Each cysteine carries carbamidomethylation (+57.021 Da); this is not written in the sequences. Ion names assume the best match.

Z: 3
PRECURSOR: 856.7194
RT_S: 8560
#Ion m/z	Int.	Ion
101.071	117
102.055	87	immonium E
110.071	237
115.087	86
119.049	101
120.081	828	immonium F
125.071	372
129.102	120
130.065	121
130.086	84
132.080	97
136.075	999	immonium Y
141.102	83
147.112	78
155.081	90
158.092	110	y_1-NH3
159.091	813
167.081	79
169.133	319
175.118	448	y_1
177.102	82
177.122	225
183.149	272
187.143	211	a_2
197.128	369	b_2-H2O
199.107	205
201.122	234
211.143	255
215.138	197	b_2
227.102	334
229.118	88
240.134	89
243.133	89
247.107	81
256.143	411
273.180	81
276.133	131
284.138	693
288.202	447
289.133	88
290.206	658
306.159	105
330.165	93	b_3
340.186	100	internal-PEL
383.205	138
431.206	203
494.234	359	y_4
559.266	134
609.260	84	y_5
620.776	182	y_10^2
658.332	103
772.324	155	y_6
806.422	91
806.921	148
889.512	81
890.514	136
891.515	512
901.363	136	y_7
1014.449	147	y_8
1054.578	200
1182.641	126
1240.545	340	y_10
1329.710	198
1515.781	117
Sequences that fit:
1. TLDINCMFLGYPELEYDGFDR [90%]
PTMs: only the fixed ones
Elemental formula: C115H166N26O37S2
Calculated mass: 2567.1349 Da
Mass error: +0.6 ppm
Share of listed intensity explained: 34%
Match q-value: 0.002
Protein: Calsequestrin (bma-csq-1, A0A0H5SQK7)
Neutral mass: 2567.136 Da
Residues whose order the peaks leave open: T1-L2, I4-Y11, P12-E13, G18-D20

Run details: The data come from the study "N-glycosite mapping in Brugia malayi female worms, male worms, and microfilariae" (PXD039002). The sample originates from Brugia malayi. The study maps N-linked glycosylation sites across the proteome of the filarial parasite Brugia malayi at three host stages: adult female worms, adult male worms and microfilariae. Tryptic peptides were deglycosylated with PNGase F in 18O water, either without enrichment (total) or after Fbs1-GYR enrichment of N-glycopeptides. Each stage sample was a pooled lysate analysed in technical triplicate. Worm lysis in SDS/DTT, FASP trypsin digestion, optional Fbs1-GYR N-glycopeptide enrichment, PNGase F deglycosylation in 18O water; nanoLC C18 (Aurora 25 cm) 180 min gradient, Q Exactive, top-10 stepped-energy HCD, technical triplicates. The sample: material: microfilariae; time: microfilariae; treatment: PNGase F deglycosylation in 18O water; extract: total tryptic peptides (no enrichment). Enzymatic digestion was performed using trypsin. Instrument and fragmentation method: Q Exactive, HCD.